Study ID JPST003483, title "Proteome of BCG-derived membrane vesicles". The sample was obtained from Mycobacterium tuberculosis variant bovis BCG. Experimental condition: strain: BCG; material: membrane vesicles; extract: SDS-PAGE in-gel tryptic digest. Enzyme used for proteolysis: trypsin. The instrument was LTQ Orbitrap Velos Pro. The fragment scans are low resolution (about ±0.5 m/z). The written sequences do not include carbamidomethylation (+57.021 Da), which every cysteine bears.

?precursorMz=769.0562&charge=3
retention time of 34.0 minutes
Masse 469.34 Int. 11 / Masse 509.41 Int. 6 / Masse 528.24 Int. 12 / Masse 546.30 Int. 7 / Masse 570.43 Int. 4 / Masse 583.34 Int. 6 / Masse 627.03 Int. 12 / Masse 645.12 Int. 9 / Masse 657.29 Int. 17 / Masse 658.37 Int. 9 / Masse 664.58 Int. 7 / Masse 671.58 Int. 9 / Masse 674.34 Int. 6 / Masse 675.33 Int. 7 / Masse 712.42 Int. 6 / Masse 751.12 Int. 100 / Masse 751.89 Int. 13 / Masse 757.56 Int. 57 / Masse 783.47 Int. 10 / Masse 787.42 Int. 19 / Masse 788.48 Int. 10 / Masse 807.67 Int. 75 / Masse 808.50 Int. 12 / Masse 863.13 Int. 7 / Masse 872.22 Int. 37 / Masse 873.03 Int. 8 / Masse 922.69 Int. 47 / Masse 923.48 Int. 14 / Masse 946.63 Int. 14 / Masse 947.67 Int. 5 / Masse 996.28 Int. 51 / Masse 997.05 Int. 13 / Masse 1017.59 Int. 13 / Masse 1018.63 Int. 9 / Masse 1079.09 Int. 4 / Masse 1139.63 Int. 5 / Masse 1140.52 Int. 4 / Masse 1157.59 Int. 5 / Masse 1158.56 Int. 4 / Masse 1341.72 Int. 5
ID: QWFTELPDGTIAYAENPPKK (99%)
Modified residues: none
Formula: C107H157N25O32
Monoisotopic mass: 2304.1426 Da
Share of listed intensity explained: 71%
Cleavages seen: 11 of 19
Source protein: Alpha-1,4-glucan:maltose-1-phosphate maltosyltransferase (glgE, P9WQ17)
Measured neutral mass: 2304.147 Da
Order not fixed by the main ion series: Q1-W2, P7-I11, P17-K20
Annotation: 469.34 (y4) | 583.34 (y5) | 712.42 (y6) | 783.47 (y7) | 946.63 (y8) | 1017.59 (y9) | 751.12 (y14^2+) | 807.67 (y15^2+) | 872.22 (y16^2+) | 922.69 (y17^2+) | 996.28 (y18^2+) | 664.58 (y18^3+) | 863.13 (y16-H2O^2+) | 546.30 (b4-NH3) | 674.34 (b5-H2O) | 675.33 (b5-NH3) | 787.42 (b6-H2O) | 1157.59 (b10-H2O) | 1341.72 (b12-H2O) | 671.58 (b12-H2O^2+) | 645.12 (y12^2+ or b11^2+) | 788.48 (b6-H2O M+1) | 947.67 (y8 M+1) | 1018.63 (y9 M+1)